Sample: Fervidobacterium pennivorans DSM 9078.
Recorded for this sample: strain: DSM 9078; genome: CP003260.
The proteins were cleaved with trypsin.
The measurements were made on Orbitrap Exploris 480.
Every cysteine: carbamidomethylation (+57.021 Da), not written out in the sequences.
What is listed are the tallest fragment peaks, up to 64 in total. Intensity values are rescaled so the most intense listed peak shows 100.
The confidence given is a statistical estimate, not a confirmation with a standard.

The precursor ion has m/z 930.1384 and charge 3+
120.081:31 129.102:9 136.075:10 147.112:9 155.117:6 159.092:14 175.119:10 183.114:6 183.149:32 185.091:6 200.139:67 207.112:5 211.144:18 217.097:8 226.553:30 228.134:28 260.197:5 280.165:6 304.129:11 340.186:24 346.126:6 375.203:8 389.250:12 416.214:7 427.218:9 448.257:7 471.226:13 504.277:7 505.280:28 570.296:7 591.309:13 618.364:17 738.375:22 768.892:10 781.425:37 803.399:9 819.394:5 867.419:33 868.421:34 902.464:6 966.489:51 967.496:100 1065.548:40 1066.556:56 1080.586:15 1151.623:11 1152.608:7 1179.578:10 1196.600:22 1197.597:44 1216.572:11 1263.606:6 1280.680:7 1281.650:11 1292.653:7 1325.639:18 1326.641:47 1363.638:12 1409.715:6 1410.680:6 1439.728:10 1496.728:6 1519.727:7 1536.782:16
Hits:
  NIFNGDKLYNLSEEALWYIGGMLK, probability 99%
Mods: none | Elemental formula: C129H194N30O37S | Precursor error: -0.3 ppm | Explained intensity: 44% | Cleavages seen: 17 of 23 | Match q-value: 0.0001 | Protein's organism: Fervidobacterium pennivorans
Peak annotations: 147.112 -> y1; 260.197 -> y2; 448.257 -> y4; 505.280 -> y5; 618.364 -> y6; 781.425 -> y7; 967.496 -> y8; 1080.586 -> y9; 1151.623 -> y10; 1280.680 -> y11; 1409.715 -> y12; 1496.728 -> y13; 228.134 -> b2; 375.203 -> b3; 902.464 -> b8; 1065.548 -> b9; 1179.578 -> b10; 1292.653 -> b11; 819.394 -> b14++; 129.102 -> y1-H2O; 471.226 -> b4-H2O; 200.139 -> a2; 346.126 -> int SEE; 120.081 -> F immonium; 136.075 -> Y immonium; 159.092 -> W immonium
Apparently also in the isolation window: FSSPIEMVVEFSDTLR, 2+, precursor 928.96. Ions: 175.119 -> y1; 389.250 -> y3; 504.277 -> y4; 591.309 -> y5; 738.375 -> y6; 867.419 -> y7; 966.489 -> y8; 1196.600 -> y10; 1325.639 -> y11